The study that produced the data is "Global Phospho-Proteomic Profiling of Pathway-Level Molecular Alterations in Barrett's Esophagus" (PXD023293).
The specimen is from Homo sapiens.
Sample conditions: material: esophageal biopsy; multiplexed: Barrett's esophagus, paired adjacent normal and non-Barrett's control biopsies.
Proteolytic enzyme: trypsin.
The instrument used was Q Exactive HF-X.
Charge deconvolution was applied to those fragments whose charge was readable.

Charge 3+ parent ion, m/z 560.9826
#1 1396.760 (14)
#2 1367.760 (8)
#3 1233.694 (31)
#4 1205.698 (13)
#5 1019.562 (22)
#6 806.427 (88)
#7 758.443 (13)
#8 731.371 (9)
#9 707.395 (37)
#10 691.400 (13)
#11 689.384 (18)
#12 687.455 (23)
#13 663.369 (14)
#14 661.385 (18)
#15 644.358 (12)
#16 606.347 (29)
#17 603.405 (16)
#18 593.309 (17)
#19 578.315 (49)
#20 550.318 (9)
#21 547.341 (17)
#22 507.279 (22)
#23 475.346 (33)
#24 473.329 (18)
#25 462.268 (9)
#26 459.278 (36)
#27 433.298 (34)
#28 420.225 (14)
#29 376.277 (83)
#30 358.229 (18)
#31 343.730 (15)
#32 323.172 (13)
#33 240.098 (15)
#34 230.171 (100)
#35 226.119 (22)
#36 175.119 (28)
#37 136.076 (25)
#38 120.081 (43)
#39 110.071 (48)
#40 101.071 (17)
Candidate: [TMT6plex]-YNALDLTNNGK[TMT6plex] [0.99]
Chemical formula: C68[13C]8H123N17[15N]2O23
Precursor error: +0.7 ppm
Backbone bonds with an ion: 8 of 10
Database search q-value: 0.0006
Protein match: Apolipoprotein B-100 (APOB, P04114)
Protein's organism: Homo sapiens
Identified fragments: 136.076 imm. Y, 230.171 tag ion, 376.277 y1+, 433.298 y2+, 507.279 b2+, 547.341 y3+, 550.318 a3+, 578.315 b3+, 644.358 y4-NH3+, 661.385 y4+, 691.400 b4+, 806.427 b5+